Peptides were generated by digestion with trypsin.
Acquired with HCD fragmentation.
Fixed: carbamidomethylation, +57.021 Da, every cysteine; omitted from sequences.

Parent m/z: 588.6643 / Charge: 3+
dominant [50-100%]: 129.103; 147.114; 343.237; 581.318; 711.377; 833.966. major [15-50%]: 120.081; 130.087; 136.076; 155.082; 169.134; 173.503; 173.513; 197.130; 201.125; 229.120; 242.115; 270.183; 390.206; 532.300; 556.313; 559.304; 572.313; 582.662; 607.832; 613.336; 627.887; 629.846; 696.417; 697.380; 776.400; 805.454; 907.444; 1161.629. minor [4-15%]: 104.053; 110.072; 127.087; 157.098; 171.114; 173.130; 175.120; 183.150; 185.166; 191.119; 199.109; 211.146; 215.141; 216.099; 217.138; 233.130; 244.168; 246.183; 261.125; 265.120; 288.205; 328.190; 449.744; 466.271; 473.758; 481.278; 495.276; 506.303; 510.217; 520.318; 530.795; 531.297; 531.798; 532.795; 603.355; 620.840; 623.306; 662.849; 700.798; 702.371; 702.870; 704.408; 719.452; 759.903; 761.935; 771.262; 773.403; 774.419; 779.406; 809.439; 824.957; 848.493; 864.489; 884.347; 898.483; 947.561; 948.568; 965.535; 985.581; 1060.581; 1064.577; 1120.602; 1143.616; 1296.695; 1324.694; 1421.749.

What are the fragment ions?
  147.11 y1 +K
  246.18 y2 +V
  343.24 y3 +P
  506.30 y4 +Y
  603.36 y5 +P
  704.41 y6 +T
  985.58 y9 +PIA
  627.89 y11^2 +LR
  696.42 y12^2 +H
  761.94 y13^2 +M
  805.45 y14^2 +S
  833.97 y15^2 +G
  556.31 y15^3
  155.08 b2 +PG
  242.12 b3 +S
  510.22 b5 +MH
  623.31 b6 +L
  779.41 b7 +R
  390.21 b7^2
  495.28 b9^2 +PI
  1060.58 b10 +A
  530.80 b10^2
  1161.63 b11 +T
  581.32 b11^2
  629.85 b12^2 +P
  1421.75 b13 +Y
  711.38 b13^2
  759.90 b14^2 +P
  809.44 b15^2 +V
  129.10 y1-18
  130.09 y1-17
  824.96 y15-18^2
  1143.62 b11-18
  572.31 b11-18^2
  620.84 b12-18^2
  702.37 b13-18^2
  702.87 b13-17^2
  127.09 a2
  582.66 prec-18^3
  169.13 int PV-28
  171.11 int TP-28
  183.15 int PI-28
  197.13 int PV
  199.11 int TP
  211.15 int PI
  233.13 int PY-28
  261.13 int PY
  104.05 imm(M)
  110.07 imm(H)
  136.08 imm(Y)

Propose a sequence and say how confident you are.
{"PGSMHLRPIATPYPVK": "high, 99%"}